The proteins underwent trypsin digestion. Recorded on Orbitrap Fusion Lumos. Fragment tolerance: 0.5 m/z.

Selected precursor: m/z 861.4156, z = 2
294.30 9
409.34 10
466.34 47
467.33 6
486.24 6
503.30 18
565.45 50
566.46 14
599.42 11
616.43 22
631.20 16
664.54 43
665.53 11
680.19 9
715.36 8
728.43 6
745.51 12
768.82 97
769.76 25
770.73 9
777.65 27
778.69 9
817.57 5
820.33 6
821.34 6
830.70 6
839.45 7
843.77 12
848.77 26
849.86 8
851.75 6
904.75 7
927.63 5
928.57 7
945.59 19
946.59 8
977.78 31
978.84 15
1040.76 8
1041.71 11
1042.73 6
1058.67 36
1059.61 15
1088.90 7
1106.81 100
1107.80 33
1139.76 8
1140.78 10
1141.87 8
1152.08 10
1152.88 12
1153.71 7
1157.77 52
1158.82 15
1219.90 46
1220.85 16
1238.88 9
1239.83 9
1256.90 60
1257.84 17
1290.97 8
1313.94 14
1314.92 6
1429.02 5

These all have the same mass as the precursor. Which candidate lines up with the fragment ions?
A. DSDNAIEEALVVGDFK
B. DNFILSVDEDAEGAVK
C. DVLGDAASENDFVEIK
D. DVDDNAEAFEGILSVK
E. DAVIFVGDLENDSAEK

Final answer: A, DSDNAIEEALVVGDFK. For the b and y ions, the match counts are 20 for A, 6 for B, 0 for C, 5 for D and 3 for E.

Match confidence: 99%
Peak identities: 294.30 y2, 409.34 y3, 466.34 y4, 565.45 y5, 664.54 y6, 777.65 y7, 848.77 y8, 977.78 y9, 1106.81 y10, 1219.90 y11, 1290.97 y12, 503.30 b5, 616.43 b6, 745.51 b7, 945.59 b9, 1058.67 b10, 1157.77 b11, 1256.90 b12, 1313.94 b13, 1429.02 b14, 830.70 y8-18, 1088.90 y10-18, 486.24 b5-17, 599.42 b6-17, 728.43 b7-17, 927.63 b9-18, 928.57 b9-17, 1040.76 b10-18, 1041.71 b10-17, 1139.76 b11-18, 1140.78 b11-17, 1238.88 b12-18, 1239.83 b12-17, 467.33 y4 13C, 566.46 y5 13C, 665.53 y6 13C, 778.69 y7 13C, 849.86 y8 13C, 946.59 b9 13C, 978.84 y9 13C, 1042.73 b10-17 13C, 1059.61 b10 13C, 1107.80 y10 13C, 1141.87 b11-17 13C, 1158.82 b11 13C, 1220.85 y11 13C, 1257.84 b12 13C, 1314.92 b13 13C